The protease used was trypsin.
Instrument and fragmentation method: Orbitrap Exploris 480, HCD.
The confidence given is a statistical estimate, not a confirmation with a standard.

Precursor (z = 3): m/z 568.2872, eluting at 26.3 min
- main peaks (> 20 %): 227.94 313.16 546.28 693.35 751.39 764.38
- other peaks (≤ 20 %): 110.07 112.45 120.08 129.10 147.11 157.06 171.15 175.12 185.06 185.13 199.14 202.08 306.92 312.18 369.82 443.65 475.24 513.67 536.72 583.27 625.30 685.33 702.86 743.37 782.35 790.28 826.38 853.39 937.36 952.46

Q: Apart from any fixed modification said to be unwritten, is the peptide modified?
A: None to report.

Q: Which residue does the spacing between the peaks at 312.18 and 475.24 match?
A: It works out to 163.06, which fits tyrosine (Y) (residue mass 163.06).

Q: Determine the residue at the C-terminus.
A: R, arginine.

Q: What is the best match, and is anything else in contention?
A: {"SNPQRQDIAFAYHR": 0.99}

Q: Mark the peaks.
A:
| m/z | ion |
|---|---|
| 175.12 | y1 |
| 312.18 | y2 |
| 475.24 | y3 |
| 546.28 | y4 |
| 693.35 | y5 |
| 764.38 | y6 |
| 702.86 | y11++ |
| 751.39 | y12++ |
| 202.08 | b2 |
| 826.38 | b7 |
| 185.06 | b2-NH3 |
| 185.13 | internal-IA |
| 110.07 | imm H |
| 120.08 | imm F |